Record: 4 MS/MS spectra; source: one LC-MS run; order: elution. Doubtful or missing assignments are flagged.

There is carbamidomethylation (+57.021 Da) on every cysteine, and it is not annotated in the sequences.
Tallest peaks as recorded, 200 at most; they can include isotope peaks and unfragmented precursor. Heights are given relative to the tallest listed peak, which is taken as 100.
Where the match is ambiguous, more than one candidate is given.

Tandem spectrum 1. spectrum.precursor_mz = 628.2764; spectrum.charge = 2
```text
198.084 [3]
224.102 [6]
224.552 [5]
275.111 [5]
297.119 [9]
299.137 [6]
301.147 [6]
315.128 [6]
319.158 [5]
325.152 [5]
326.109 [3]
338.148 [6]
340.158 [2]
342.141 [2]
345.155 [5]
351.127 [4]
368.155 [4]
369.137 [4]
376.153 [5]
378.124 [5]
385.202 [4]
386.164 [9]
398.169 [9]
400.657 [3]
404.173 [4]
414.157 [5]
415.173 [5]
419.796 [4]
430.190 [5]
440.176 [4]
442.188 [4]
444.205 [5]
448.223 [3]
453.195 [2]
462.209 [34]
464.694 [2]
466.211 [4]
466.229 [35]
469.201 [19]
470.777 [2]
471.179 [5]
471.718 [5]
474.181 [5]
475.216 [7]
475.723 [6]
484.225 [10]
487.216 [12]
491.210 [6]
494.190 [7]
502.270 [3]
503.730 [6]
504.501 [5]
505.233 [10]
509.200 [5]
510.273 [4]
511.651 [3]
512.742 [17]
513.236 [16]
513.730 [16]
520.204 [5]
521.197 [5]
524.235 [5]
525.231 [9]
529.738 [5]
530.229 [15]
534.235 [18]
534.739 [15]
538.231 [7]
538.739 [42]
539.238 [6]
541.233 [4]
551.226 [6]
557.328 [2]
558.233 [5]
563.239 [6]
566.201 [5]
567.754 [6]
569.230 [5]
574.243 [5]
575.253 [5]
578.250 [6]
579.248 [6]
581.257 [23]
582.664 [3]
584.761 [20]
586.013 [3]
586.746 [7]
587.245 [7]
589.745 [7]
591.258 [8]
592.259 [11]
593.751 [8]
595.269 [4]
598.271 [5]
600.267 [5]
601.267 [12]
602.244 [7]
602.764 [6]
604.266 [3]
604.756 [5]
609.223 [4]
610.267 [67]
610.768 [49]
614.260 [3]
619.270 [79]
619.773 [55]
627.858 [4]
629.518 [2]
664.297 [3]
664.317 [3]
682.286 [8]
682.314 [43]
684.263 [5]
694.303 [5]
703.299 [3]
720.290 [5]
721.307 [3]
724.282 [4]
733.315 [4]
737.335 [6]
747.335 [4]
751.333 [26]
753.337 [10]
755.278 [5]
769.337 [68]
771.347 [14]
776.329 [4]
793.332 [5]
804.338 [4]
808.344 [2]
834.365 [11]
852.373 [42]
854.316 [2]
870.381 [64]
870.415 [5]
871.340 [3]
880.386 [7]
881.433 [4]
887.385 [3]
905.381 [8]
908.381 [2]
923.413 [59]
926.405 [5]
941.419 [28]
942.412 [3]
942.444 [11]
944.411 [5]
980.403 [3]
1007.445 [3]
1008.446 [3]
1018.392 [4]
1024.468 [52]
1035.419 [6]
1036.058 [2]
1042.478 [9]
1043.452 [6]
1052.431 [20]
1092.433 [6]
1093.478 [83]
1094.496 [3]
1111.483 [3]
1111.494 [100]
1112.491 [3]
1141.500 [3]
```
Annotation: 1111.494 = y11, 1093.478 = y11-H2O, 619.270 = parent-H2O^2, 769.337 = y7, 923.413 = y9, 619.773 = parent-H2O^2+i, 1024.468 = y10, 682.314 = y6, 852.373 = y8, 466.229 = y4, 462.209 = y9^2, 751.333 = y7-H2O, 581.257 = y5, 1052.431 = b11, 469.201 = b6-H2O, 512.742 = y10^2, 487.216 = b6, 834.365 = y8-H2O, 386.164 = b5-H2O, 591.258 = y12-NH3^2, 301.147 = y3-H2O, 503.730 = y10-H2O^2, 563.239 = y5-H2O, 315.128 = b4-H2O, 319.158 = y3, 574.243 = b7, 404.173 = b5, 664.297 = y6-H2O, 1112.491 = y11+i, 1008.446 = y10-NH3+i, 448.223 = y4-H2O, 1007.445 = y10-NH3
First choice: GSSTAT(-18.01)STDFDGK
Probability correct: 0.60
Close rivals: GSST(-18.01)ATSTDFDGK (0.20)
Localization is not certain.

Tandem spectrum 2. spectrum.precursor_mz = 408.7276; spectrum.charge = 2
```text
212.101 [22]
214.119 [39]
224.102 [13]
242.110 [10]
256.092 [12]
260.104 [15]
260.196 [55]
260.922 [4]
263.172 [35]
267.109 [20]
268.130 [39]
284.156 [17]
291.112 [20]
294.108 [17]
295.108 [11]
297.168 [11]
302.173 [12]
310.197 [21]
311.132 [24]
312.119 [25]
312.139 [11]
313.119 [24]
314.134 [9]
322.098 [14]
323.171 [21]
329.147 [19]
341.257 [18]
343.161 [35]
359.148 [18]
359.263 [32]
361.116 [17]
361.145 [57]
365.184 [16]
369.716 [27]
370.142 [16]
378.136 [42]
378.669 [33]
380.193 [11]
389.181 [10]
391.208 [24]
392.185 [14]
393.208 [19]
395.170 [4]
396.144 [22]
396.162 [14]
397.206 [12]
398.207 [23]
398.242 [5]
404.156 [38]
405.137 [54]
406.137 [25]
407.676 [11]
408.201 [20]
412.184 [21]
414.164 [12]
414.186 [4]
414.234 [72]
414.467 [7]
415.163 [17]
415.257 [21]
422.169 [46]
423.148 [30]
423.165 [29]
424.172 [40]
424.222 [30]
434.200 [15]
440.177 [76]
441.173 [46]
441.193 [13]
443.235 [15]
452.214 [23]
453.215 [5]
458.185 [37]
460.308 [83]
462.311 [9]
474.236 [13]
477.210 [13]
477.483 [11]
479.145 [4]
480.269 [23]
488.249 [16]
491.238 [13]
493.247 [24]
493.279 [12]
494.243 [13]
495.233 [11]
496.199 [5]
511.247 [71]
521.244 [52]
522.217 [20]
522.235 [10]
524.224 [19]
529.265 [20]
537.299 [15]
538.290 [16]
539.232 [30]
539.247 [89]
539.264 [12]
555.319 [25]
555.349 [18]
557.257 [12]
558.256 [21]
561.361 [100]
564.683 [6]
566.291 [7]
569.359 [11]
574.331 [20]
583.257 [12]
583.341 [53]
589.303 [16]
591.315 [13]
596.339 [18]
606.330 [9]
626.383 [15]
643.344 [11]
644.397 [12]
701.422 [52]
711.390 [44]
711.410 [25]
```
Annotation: 561.361 = y5, 539.247 = b6-H2O, 460.308 = y4, 440.177 = b5-H2O, 260.196 = y2, 701.422 = y7, 458.185 = b5, 343.161 = internal GT(-18.01)TT, 359.263 = y3, 415.257 = internal TTVL, 529.265 = a6, 341.257 = y3-H2O, 626.383 = y6-H2O, 256.092 = b3, 557.257 = b6, 644.397 = y6, 302.173 = internal TTV
First choice: DGT(-18.01)TTVLK
Probability correct: 0.85
Close rivals: none

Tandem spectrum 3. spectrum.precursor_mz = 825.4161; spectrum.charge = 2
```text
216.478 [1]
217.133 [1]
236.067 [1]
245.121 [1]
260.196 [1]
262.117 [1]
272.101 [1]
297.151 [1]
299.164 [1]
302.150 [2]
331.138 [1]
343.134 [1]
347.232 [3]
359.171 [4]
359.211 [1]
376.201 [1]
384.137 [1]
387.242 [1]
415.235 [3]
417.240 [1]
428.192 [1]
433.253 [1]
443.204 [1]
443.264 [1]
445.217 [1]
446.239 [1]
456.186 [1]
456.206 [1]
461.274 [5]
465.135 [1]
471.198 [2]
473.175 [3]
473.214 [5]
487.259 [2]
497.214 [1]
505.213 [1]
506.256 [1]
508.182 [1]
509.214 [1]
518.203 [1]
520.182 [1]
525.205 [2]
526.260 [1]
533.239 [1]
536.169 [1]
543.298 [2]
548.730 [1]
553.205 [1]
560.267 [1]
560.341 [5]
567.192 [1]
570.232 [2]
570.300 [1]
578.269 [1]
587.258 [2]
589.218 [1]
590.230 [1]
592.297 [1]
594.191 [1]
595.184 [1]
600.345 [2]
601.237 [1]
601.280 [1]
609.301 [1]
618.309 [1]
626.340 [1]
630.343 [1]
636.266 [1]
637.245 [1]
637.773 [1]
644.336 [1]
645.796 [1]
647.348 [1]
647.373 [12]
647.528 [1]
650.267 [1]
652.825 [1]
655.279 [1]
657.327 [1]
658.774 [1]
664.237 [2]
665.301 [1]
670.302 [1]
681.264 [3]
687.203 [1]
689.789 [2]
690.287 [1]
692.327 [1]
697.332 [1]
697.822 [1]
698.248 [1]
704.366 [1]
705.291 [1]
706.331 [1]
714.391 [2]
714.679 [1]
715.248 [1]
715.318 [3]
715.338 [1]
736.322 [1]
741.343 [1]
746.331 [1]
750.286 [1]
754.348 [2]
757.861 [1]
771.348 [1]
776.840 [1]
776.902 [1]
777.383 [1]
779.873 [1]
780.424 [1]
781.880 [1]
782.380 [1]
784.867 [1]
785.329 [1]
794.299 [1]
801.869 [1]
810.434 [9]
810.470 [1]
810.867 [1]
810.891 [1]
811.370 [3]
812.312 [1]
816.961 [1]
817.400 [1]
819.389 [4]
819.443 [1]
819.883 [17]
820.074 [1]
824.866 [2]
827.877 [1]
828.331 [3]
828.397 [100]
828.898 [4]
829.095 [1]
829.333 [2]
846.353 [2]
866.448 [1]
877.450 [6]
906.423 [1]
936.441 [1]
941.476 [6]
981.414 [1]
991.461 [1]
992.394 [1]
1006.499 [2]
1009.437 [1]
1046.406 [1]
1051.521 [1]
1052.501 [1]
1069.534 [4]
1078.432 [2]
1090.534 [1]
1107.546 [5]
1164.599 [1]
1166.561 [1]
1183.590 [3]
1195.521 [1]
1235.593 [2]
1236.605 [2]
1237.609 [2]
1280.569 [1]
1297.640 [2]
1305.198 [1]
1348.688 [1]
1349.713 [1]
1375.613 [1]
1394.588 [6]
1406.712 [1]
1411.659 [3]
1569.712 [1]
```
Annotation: 877.450 = y8, 1107.546 = y10, 415.235 = b4, 543.298 = b5, 1235.593 = y11, 1236.605 = y11+i, 487.259 = y5, 302.150 = b3, 714.391 = y7, 1006.499 = y9, 600.345 = y6, 1237.609 = y11+2i, 1348.688 = y12, 387.242 = a4, 936.441 = b8, 217.133 = a2, 609.301 = y11-H2O^2, 644.336 = b6, 618.309 = y11^2, 776.902 = y14^2, 1090.534 = y10-NH3, 526.260 = b5-NH3, 626.340 = b6-H2O
First choice: PFGIQTEYNIGTGPR
Probability correct: 0.90
Close rivals: none

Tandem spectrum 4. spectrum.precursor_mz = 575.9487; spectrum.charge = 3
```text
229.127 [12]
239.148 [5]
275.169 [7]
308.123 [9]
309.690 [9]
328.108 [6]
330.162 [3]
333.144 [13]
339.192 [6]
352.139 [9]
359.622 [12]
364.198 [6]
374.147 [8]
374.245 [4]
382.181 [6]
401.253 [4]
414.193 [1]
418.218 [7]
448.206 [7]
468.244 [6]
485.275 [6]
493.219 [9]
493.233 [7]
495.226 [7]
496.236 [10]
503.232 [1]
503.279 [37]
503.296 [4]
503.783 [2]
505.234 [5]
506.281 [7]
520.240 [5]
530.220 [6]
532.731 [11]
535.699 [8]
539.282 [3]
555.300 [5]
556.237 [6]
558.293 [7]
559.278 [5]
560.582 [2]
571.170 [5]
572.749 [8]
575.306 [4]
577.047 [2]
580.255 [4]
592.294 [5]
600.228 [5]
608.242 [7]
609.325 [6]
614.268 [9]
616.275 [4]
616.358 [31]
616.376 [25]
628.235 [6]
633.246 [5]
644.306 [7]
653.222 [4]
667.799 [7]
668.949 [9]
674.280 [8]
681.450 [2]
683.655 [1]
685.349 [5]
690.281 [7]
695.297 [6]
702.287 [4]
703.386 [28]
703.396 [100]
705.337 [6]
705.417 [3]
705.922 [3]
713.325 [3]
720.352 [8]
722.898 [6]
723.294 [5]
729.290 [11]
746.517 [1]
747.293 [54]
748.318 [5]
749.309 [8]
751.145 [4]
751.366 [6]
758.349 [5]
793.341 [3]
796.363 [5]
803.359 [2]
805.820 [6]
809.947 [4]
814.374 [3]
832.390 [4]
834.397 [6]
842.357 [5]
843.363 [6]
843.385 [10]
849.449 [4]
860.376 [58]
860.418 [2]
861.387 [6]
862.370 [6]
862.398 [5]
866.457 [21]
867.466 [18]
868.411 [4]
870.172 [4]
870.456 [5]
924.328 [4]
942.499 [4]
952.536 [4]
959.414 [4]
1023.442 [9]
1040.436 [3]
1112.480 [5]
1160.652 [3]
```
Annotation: 703.396 = y6, 860.376 = b9, 747.293 = b8, 503.279 = y4, 616.358 = y5, 866.457 = y7, 867.466 = y7+i, 729.290 = b8-H2O, 1023.442 = b10, 275.169 = y2, 690.281 = b7, 861.387 = b9+i, 485.275 = y4-H2O, 862.398 = b9+2i, 842.357 = b9-H2O, 374.245 = y3, 849.449 = y7-NH3, 330.162 = internal SIE
First choice: GAT(-18.01)TDFDGLYSIEVQK
Probability correct: 0.30
Close rivals: GATT(-18.01)DFDGLYSIEVQK (0.30); GATTD(-18.01)FDGLYSIEVQK (0.15); GATTDFD(-18.01)GLYSIEVQK (0.15)
Localization is not certain.

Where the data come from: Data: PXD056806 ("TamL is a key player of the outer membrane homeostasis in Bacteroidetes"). The sample under study is from Flavobacterium johnsoniae. Sample conditions: medium: CYE medium. Enzymatic digestion was performed using trypsin. The spectra were recorded on timsTOF Pro.